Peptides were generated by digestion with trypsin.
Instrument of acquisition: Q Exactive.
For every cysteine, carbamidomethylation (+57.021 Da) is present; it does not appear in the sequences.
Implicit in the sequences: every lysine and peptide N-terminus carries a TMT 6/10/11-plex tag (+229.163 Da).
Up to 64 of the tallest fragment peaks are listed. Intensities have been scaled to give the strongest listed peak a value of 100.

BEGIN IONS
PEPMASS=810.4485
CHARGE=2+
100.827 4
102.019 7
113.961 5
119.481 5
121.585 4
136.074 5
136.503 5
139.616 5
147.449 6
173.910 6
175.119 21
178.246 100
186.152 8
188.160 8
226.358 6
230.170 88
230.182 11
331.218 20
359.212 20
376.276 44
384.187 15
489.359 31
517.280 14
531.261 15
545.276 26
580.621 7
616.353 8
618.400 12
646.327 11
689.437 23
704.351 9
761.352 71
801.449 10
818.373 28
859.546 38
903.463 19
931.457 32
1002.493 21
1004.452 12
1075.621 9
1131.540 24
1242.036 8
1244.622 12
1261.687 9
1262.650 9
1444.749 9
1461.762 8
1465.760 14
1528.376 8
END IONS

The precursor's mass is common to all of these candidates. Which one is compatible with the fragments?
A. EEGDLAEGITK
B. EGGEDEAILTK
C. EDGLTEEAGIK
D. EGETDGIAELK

Select D (EGETDGIAELK).

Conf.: 0.99
Explained peaks: 376.276 (y1 +K), 489.359 (y2 +L), 618.400 (y3 +E), 689.437 (y4 +A), 859.546 (y6 +GI), 1075.621 (y8 +TD), 1261.687 (y10 +GE), 359.212 (b1 +E), 545.276 (b3 +GE), 646.327 (b4 +T), 761.352 (b5 +D), 818.373 (b6 +G), 931.457 (b7 +I), 1002.493 (b8 +A), 1131.540 (b9 +E), 1244.622 (b10 +L), 331.218 (a1), 517.280 (a3), 903.463 (a7), 801.449 (precursor-H2O(2+)), 230.170 (cleaved tag)